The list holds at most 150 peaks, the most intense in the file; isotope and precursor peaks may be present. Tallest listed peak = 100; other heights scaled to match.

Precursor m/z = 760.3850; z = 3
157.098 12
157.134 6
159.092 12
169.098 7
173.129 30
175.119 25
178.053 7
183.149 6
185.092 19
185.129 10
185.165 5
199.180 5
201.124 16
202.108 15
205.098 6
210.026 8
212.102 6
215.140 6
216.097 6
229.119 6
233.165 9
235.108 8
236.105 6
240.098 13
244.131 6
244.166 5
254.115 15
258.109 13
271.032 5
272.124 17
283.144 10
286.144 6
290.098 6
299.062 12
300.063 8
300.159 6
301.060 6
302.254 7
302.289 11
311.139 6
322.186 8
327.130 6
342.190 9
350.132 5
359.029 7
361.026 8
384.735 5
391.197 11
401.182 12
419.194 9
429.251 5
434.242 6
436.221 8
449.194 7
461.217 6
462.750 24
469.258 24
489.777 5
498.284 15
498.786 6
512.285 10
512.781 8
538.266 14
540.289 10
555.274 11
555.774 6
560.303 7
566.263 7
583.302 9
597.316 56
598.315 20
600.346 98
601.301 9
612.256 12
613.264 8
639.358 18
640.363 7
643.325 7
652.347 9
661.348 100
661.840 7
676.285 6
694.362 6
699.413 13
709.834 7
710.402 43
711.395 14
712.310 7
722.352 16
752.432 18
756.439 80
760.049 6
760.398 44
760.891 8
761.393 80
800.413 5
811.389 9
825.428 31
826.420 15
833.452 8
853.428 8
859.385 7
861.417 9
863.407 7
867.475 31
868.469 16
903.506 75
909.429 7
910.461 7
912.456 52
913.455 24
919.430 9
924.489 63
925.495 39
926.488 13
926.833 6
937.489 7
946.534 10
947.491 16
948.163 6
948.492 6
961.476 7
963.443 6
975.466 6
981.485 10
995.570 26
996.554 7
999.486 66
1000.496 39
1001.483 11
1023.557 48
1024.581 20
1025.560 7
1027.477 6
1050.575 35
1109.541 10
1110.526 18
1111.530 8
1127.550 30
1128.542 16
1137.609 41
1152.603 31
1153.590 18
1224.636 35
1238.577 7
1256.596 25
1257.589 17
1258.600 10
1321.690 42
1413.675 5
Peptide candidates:
1. AGGRPSLLDGVEQSSDLGAFFR, near certain, 99%
Matched intensity: 37%; Cleavages seen: 16 of 21; From protein: DUF676 domain-containing protein (Esi_0004_0153, D8LMF3); Protein positions: 1210-1231; Taxon: Ectocarpus siliculosus; Measured neutral mass: 2278.133 Da; Order not fixed by the main ion series: A1-R4, P5-L7
Ion assignments: 175.12: y1+, 272.12: internal DGV, 290.10: internal SSD, 322.19: y2+, 342.19: b4+, 434.24: b9++, 462.75: b10++, 469.26: y3+, 512.29: b11++, 540.29: y4+, 555.27: y10-H2O++, 555.77: y10-H2O++ M+1, 597.32: y5+, 598.32: y5+ M+1, 639.36: b7+, 640.36: b7+ M+1, 710.40: y6+, 752.43: b8+, 825.43: y7+, 861.42: b18-H2O++, 867.48: b9+, 912.46: y8+, 913.46: y8+ M+1, 924.49: b10+, 925.50: b10+ M+1, 981.49: y9-H2O+, 995.57: a11+, 999.49: y9+, 1000.50: y9+ M+1, 1023.56: b11+, 1109.54: y10-H2O+, 1110.53: y10-NH3+, 1111.53: y10-NH3+ M+1, 1127.55: y10+, 1152.60: b12+, 1238.58: y11-H2O+, 1256.60: y11+, 1257.59: y11+ M+1, 1258.60: y11+ M+2

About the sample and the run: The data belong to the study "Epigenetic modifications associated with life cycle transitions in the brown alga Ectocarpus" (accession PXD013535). This one is from Ectocarpus siliculosus. Sample details: strain: Ec32; material: histones from isolated nuclei; extract: acid-extracted histones, SDS-PAGE gel band, protease digest. Proteolytic enzyme: trypsin. Instrument and fragmentation method: Q Exactive HF-X, HCD.